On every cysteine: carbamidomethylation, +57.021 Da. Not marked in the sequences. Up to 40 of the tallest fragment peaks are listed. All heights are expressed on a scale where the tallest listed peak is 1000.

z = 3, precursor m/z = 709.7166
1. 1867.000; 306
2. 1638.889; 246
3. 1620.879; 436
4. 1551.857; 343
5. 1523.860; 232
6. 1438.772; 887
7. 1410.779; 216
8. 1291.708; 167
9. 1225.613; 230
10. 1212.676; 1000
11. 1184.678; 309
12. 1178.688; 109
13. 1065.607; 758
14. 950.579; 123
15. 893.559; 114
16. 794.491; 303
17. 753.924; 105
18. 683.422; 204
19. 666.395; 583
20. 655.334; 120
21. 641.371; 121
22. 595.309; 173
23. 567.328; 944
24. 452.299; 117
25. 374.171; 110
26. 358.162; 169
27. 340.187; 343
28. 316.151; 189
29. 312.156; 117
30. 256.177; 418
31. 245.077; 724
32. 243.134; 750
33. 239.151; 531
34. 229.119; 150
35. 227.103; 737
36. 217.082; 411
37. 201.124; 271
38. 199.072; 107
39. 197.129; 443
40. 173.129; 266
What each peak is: 1212.676 b11; 567.328 b5; 1438.772 b13; 1065.607 b10; 243.134 y2-H2O; 227.103 int(PE); 245.077 int(DE); 666.395 b6; 239.151 b2-NH3; 197.129 int(PV); 1620.879 b15-H2O; 256.177 b2; 217.082 int(DE-CO); 340.187 int(PEL); 1551.857 b14; 1184.678 a11; 1867.000 b17; 794.491 b7; 201.124 int(LS); 173.129 int(LS-CO); 1638.889 b15; 1523.860 a14; 1410.779 a13; 316.151 int(SID); 358.162 y3-H2O; 1291.708 b12-H2O; 229.119 int(ID); 950.579 b9; 655.334 int(PELSID); 452.299 b4; 312.156 int(PVD); 893.559 b8; 374.171 int(FPE)
Leading candidate: VRPVDVKVGDFPELSIDEI
Reliability: secure, 99%
Monoisotopic mass: 2126.1259 Da
Mass error: +1.0 ppm
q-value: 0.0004
Protein match: Tubulin-specific chaperone B (tbcb-1, Q20728)
Residues: 211-229
Stretches of unproven order: V1-R2, P3-V4, P12-E13, I16-D17, E18-I19

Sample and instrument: Sample source (organism): Caenorhabditis elegans. Conditions of this sample: strain: syp-4::ha(ie29); gfp::cosa-1(meIs8); genotype: HA-tagged SYP-4, GFP-tagged COSA-1; material: meiotic nuclei from germline; time: young adult (48 hours after L1); medium: peptone-enriched nematode growth medium with E. coli OP50; treatment: bait: anti-HA antibody (SYP-4::HA); extract: anti-HA immunoprecipitation, in-gel digestion. Proteins were proteolysed with chymotrypsin.